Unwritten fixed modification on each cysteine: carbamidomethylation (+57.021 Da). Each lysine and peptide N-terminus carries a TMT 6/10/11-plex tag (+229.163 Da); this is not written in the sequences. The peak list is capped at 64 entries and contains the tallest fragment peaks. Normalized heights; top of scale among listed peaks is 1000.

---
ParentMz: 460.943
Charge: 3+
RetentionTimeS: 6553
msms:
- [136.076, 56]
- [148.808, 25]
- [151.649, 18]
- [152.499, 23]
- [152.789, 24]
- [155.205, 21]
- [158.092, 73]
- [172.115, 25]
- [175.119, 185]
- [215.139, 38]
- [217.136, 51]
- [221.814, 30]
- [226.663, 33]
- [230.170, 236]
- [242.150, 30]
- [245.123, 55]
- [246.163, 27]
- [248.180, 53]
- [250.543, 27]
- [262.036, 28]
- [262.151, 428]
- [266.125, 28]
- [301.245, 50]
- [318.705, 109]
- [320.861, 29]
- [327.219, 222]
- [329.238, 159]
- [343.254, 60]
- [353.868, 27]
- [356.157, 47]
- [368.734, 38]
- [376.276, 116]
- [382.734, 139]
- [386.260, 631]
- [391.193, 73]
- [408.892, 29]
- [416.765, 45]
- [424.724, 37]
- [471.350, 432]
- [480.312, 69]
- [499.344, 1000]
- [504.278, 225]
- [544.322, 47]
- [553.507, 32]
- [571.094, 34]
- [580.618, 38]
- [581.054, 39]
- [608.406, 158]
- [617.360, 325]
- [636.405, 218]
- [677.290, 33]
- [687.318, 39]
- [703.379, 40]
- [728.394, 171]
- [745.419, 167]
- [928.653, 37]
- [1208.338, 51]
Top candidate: VGLHQLLESR
Estimated confidence: near certain
Could also be: -
Backbone bonds with an ion: 9 of 9; Specificity: one end was not made by the enzyme; Order not shown by the fragments: none
Annotated peaks: {"b3": 499.344, "b2": 386.260, "a3": 471.350, "y2": 262.151, "y5": 617.360, "whole tag": 230.170, "y4": 504.278, "b4": 636.405, "y1": 175.119, "y6-17": 728.394, "y6": 745.419, "b1": 329.238, "a4": 608.406, "b5(2+)": 382.734, "b4(2+)": 318.705, "y1-17": 158.092, "y3": 391.193, "y2-17": 245.123, "a1": 301.245, "QL internal": 242.150, "HQ internal": 266.125}

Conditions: Taxon: Homo sapiens. Protease: trypsin. Mass spectrometer: Q Exactive. Fragmentation method: HCD.